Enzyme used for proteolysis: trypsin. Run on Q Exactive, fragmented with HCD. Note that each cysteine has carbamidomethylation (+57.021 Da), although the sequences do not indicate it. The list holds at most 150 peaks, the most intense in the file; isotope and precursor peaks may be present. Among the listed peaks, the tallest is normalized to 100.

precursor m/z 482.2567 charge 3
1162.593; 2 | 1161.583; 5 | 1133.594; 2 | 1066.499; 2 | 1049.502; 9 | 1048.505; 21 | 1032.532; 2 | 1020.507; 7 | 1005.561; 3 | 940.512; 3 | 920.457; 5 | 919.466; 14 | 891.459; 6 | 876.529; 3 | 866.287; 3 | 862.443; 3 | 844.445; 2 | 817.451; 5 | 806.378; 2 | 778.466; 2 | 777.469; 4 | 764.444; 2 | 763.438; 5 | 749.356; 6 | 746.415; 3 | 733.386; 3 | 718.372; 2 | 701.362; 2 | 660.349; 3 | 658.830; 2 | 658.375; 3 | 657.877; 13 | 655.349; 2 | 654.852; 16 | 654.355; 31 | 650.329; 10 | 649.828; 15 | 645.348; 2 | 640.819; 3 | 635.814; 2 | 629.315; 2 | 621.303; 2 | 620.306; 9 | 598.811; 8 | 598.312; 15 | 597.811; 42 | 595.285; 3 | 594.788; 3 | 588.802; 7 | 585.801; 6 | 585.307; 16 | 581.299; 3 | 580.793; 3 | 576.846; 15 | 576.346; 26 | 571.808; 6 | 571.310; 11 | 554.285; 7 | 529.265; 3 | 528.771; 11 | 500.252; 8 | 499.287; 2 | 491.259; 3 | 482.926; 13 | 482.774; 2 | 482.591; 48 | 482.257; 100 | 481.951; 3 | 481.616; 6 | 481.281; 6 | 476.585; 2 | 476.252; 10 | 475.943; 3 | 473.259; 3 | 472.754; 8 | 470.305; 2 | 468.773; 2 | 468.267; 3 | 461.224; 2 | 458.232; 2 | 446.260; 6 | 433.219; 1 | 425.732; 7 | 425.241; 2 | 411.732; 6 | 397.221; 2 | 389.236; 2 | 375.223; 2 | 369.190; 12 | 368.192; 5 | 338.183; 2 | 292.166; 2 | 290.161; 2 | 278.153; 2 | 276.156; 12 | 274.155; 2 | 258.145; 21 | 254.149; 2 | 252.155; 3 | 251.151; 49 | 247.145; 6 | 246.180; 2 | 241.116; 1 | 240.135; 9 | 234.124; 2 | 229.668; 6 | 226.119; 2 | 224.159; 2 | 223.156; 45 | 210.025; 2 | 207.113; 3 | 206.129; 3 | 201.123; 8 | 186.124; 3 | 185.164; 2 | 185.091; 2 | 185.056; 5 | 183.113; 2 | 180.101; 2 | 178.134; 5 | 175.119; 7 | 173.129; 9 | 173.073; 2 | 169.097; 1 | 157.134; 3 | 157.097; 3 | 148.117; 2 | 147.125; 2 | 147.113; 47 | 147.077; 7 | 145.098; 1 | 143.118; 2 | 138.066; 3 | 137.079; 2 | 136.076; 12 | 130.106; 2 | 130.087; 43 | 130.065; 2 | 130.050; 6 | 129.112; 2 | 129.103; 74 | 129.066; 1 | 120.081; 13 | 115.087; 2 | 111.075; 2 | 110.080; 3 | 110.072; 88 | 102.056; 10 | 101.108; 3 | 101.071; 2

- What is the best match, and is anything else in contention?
  HLSSGFRVDGLEK - 99%

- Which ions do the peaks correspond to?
  101.108 = Imm-K | 102.056 = Imm-E | 110.072 = Imm-H | 111.075 = Imm-H isotope | 120.081 = Imm-F | 129.103 = y1-H2O | 130.087 = y1-NH3 | 147.113 = y1 | 148.117 = y1 isotope | 173.129 = internal LS-CO | 183.113 = internal LS-H2O | 201.123 = internal LS | 223.156 = a2 | 224.159 = a2 isotope | 251.151 = b2 | 252.155 = b2 isotope | 258.145 = y2-H2O | 276.156 = y2 | 338.183 = b3 | 389.236 = y3 | 446.260 = y4 | 476.252 = precursor-H2O+++ | 476.585 = precursor-H2O+++ isotope | 482.257 = precursor+++ | 482.591 = precursor+++ isotope | 482.926 = precursor+++ 2nd isotope | 491.259 = b9-H2O++ | 500.252 = b9++ | 528.771 = b10++ | 554.285 = y10++ | 585.307 = b11++ | 588.802 = y11-H2O++ | 597.811 = y11++ | 598.312 = y11++ isotope | 598.811 = y11++ 2nd isotope | 629.315 = b6 | 640.819 = b12-H2O++ | 645.348 = y12-H2O++ | 649.828 = b12++ | 650.329 = b12++ isotope | 654.355 = y12++ | 654.852 = y12++ isotope | 655.349 = y12++ 2nd isotope | 660.349 = y6

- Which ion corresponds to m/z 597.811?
  The m/z 597.811 peak is y11++, meaning the last 11 residues (SSGFRVDGLEK), charge 2+.

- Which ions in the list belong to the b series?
  b2, b3, b6, b9, b10, b11 and b12.

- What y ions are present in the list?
  y1, y2, y3, y4, y6, y10, y11 and y12.

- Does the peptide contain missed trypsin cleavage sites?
  Missed sites: 1, after R7.